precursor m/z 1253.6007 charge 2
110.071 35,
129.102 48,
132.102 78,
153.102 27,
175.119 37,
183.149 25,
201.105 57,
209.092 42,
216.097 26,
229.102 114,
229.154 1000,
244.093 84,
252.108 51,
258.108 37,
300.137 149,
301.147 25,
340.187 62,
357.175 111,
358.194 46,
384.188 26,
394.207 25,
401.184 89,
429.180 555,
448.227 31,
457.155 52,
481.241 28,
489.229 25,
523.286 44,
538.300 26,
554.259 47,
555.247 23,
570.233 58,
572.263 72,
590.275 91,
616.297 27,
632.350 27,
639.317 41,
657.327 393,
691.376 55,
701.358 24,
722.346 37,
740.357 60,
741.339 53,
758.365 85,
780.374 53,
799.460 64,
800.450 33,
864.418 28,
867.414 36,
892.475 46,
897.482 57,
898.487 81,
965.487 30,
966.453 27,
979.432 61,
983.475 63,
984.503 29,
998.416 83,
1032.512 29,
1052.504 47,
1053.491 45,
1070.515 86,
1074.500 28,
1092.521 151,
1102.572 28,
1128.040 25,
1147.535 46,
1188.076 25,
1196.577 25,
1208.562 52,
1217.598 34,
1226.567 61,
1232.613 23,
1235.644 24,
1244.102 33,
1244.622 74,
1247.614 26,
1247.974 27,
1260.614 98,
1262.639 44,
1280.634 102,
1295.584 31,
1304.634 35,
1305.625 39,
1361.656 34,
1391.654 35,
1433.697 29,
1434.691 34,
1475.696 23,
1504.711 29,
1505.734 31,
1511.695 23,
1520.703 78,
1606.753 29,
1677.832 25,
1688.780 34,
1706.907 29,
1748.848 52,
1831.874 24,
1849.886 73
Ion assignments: y1 +L 132.102; y2 +P 229.154; y3 +E 358.194; y6 +PMA 657.327; y11 1226.567; y16 1748.848; b5 489.229; b6 +T 590.275; b8 +PA 758.365; b10 +PQ 983.475; b11 +S 1070.515; b13 +PL 1280.634; b18 1849.886; y3-H2O 340.187; y6-H2O 639.317; y8-H2O 867.414; y11-H2O 1208.562; y14-H2O 1505.734; b3-H2O 258.108; b4-H2O 357.175; b6-H2O 572.263; b8-H2O 740.357; b8-NH3 741.339; b10-H2O 965.487; b10-NH3 966.453; b11-H2O 1052.504; b11-NH3 1053.491; b13-H2O 1262.639; b18-H2O 1831.874; precursor-H2O(2+) 1244.622; internal-PM-CO 201.105; internal-NT 216.097; internal-PM 229.102; internal-PMA 300.137; internal-NTPA 384.188; internal-PAPQ 394.207; internal-PMAE 429.180; internal-PEDD 457.155; internal-PAPQS 481.241; internal-PQSPL 523.286
Peptide call: STSVNTPAPQSPLPEDDIPMAEPL (probable, 90%)
PTMs: none | Formula: C108H172N26O40S | Share of listed intensity explained: 62% | Backbone bonds with an ion: 10 of 23 | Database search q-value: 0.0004 | Taxon: Akkermansia muciniphila | Precursor neutral mass: 2505.187 Da

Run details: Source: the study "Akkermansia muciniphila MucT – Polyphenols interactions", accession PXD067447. Source species: Akkermansia muciniphila ATCC BAA-835. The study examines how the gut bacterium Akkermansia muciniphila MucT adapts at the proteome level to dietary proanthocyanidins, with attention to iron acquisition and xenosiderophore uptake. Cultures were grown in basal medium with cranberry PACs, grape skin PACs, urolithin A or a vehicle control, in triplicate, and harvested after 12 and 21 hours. Sample conditions: strain: MucT (ATCC BAA-835); material: cells; medium: basal medium; treatment: vehicle control; time: 21 h. Digestion protease: trypsin. The instrument was Orbitrap Exploris 480, and the fragmentation method was HCD.